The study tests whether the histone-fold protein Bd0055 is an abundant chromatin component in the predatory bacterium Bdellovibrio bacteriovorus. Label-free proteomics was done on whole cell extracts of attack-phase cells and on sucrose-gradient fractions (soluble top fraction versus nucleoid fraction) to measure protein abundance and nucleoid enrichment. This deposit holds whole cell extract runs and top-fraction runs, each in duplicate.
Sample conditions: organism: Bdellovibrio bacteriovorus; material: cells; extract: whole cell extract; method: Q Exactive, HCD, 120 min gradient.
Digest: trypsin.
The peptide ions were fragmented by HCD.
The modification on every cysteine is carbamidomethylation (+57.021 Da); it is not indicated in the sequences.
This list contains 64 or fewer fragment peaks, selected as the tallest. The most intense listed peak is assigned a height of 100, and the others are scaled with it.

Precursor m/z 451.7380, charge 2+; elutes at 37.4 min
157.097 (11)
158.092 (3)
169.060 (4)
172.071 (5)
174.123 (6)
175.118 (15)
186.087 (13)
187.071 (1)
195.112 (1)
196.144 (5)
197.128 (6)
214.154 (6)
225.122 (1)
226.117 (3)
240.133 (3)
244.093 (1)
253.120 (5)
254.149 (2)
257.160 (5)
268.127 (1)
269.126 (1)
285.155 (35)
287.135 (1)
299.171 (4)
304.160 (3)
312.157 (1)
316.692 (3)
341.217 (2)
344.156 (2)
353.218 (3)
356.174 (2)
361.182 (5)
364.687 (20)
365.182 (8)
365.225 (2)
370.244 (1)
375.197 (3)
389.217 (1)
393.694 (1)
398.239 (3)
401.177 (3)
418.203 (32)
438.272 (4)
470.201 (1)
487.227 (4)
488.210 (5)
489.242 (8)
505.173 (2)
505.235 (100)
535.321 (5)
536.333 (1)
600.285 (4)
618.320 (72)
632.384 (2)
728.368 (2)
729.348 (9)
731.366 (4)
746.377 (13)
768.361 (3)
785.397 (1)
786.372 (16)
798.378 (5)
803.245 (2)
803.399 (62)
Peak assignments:
175.118,y1
304.160,y2
361.182,y3
418.203,y4
505.235,y5
253.120,y5(2+)
618.320,y6
746.377,y7
803.399,y8
157.097,b2
285.155,b3
398.239,b4
158.092,y1-NH3
287.135,y2-NH3
344.156,y3-NH3
401.177,y4-NH3
487.227,y5-H2O
488.210,y5-NH3
729.348,y7-NH3
364.687,y7-H2O(2+)
365.182,y7-NH3(2+)
786.372,y8-NH3
393.694,y8-NH3(2+)
268.127,b3-NH3
257.160,a3
370.244,a4
169.060,int(GE-H2O)
186.087,int(GQ)
187.071,int(GE)
244.093,int(GGE)
299.171,int(GQL)
Candidate peptides:
#1 VGQLSGGER (confident)
Modifications: none
Formula: C36H63N13O14
Theoretical neutral mass: 901.4617 Da
Mass error: -0.3 ppm
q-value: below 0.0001
Protein: Energy-dependent translational throttle protein EttA (ettA, A0A1Z3NA05)
Residues: 446-454
Protein's organism: Bdellovibrio bacteriovorus
Observed mass: 901.461 Da
Order not shown by the fragments: none